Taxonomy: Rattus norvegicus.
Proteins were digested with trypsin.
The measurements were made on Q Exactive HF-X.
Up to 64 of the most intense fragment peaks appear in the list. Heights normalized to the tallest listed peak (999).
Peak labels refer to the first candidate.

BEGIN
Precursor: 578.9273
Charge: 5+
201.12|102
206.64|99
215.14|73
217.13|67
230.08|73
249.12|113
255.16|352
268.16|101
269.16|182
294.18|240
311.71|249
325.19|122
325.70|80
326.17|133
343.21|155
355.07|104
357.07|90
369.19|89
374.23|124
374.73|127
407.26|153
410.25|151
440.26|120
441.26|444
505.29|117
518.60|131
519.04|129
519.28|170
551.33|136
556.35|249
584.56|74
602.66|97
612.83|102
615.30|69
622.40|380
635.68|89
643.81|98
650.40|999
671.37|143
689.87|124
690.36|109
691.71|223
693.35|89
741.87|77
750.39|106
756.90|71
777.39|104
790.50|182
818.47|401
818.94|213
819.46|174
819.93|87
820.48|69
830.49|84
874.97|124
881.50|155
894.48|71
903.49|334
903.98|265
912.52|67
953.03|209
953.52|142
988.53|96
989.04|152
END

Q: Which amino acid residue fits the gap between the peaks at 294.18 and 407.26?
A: Difference 113.08, in line with leucine or isoleucine (L/I) (residue mass 113.08).

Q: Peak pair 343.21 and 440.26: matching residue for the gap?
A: Peak-to-peak difference 97.05; matches proline (P), residue mass 97.05.

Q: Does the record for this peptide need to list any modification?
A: Modifications to report: none.

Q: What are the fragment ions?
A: 650.40 [b6] | 622.40 [a6] | 903.49 [y16^2] | 294.18 [y2] | 691.71 [y19^3] | 953.03 [y17^2] | 269.16 [b5^2] | 343.21 [b3] | 407.26 [y3] | 989.04 [y18^2+i] | 953.52 [b19^2] | 689.87 [y11^2] | 374.23 [b7^2] | 874.97 [y15^2] | 440.26 [b4] | 612.83 [y10-NH3^2] | 602.66 [y16^3] | 988.53 [y18^2] | 635.68 [y17^3] | 325.70 [b6^2] | 894.48 [y16-H2O^2]

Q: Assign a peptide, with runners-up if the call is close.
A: VSRPPLPAPAVGIGTVHQQQHEAILFK
Conf.: firm

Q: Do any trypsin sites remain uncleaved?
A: No.